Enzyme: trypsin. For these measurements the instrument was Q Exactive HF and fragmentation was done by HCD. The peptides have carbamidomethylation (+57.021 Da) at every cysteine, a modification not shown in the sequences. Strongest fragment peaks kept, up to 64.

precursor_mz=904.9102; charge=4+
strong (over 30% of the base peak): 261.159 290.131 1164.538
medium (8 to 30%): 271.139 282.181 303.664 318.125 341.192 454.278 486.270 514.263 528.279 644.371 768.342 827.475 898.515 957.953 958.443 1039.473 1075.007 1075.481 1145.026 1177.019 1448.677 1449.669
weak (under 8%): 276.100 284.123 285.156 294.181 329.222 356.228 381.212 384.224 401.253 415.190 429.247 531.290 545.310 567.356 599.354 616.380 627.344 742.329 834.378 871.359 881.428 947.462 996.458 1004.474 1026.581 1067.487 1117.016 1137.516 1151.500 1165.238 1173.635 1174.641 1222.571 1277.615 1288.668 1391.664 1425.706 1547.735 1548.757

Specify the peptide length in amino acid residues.
32 residues long.

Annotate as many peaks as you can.
int GM[Oxidation]A: 276.100
int PLA: 282.181
a2: 290.131
b2: 318.125
y3: 341.192
int PLAF: 429.247
y4: 454.278
int PLAFG: 486.270
y5: 567.356
y7: 827.475
y8: 898.515
b9: 947.462
y16++: 957.953
y9: 1026.581
y17++: 1039.473
y18++: 1075.007
y20-CH4SO++: 1145.026
b11: 1151.500
y10: 1173.635
y10 iso1: 1174.641
y20++: 1177.019
y11: 1288.668
y12: 1425.706

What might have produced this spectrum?
MWPLAFGSGM[Oxidation]GLGM[Oxidation]AYSNCQHDFQAPYLLHGK
Estimated probability: 95%
Probably co-isolated: LFVGNLPADITEDEFK, charge 2, m/z 904.46; its peaks: b2 261.159, y2 294.181, b5 531.290, b6 644.371, y6 768.342, y7 881.428, y9 1067.487, y10 1164.538, y11 1277.615, y12 1391.664